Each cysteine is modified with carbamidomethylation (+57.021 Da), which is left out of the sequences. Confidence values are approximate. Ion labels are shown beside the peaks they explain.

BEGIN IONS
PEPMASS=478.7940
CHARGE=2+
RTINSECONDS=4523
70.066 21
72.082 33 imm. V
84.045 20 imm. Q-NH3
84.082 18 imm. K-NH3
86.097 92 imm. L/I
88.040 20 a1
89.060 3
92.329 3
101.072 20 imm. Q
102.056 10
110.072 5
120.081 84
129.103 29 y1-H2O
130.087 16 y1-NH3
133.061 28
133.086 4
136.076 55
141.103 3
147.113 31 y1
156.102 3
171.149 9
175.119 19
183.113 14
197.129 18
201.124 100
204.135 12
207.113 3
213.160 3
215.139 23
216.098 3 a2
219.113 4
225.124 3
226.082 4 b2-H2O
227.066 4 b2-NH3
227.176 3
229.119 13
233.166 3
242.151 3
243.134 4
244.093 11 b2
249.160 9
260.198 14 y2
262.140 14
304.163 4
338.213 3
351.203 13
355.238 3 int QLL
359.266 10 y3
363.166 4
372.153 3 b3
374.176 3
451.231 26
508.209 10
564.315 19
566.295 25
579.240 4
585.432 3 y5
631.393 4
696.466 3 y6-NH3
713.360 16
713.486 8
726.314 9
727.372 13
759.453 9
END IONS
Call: DQQLLVLK 98%
Modifications: none | Monoisotopic mass: 955.5702 Da | Backbone bonds with an ion: 5 of 7 | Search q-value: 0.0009 | Neutral mass: 955.573 Da | Order not fixed by the main ion series: D1-Q2

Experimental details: Species: Mus musculus. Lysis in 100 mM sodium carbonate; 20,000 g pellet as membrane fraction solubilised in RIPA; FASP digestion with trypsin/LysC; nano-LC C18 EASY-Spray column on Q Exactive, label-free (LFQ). Sample details: strain: RENCA; tumor type: renal cancer; extract: membrane-enriched fraction. Digested with trypsin. Fragmentation by HCD; spectra measured on Q Exactive.